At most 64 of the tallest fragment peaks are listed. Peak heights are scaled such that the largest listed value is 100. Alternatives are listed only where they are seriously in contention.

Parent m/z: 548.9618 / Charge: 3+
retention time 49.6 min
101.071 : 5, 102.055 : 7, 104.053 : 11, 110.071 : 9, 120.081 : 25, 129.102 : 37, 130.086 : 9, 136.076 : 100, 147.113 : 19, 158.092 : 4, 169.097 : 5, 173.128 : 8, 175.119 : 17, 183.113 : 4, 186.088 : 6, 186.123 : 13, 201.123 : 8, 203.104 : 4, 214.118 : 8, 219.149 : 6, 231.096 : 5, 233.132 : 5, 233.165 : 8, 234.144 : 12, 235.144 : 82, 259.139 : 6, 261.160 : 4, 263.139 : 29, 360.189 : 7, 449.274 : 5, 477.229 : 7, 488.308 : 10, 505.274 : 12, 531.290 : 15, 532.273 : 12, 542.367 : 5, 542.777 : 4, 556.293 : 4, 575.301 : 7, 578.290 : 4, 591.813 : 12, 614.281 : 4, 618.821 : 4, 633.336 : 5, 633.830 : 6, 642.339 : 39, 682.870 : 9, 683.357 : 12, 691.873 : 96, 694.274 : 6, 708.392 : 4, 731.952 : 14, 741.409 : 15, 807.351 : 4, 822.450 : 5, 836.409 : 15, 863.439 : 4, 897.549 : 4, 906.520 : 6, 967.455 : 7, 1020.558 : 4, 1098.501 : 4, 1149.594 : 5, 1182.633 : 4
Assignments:
- 147.113: y(1) +K
- 234.144: y(2) +S
- 477.229: y(4) +NE
- 614.281: y(5) +H
- 556.293: y(9)^2
- 1182.633: y(10) +A
- 591.813: y(10)^2
- 642.339: y(11)^2 +T
- 691.873: y(12)^2 +V
- 741.409: y(13)^2 +V
- 263.139: b(2) +YV
- 129.102: y(1)-H2O
- 130.086: y(1)-NH3
- 633.830: y(11)-NH3^2
- 682.870: y(12)-H2O^2
- 683.357: y(12)-NH3^2
- 633.336: b(11)-NH3^2
- 235.144: a(2)
- 173.128: internal VT-CO
- 183.113: internal VT-H2O
- 201.123: internal VT
- 102.055: Imm-E
- 110.071: Imm-H
- 136.076: Imm-Y
Candidates, best first:
1. YVVTALDRLHNESK | 90%
2. YVVTALDRIHNESK | 10%
Mods: none; Chemical formula: C72H117N21O23; Explained intensity: 64%; Backbone bonds with an ion: 9 of 13; Observed mass: 1643.864 Da

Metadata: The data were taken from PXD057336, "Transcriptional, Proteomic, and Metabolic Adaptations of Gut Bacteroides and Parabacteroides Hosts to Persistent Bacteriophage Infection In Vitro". Enzyme: trypsin. MS2 spectra: HCD, acquired on Orbitrap Exploris 480.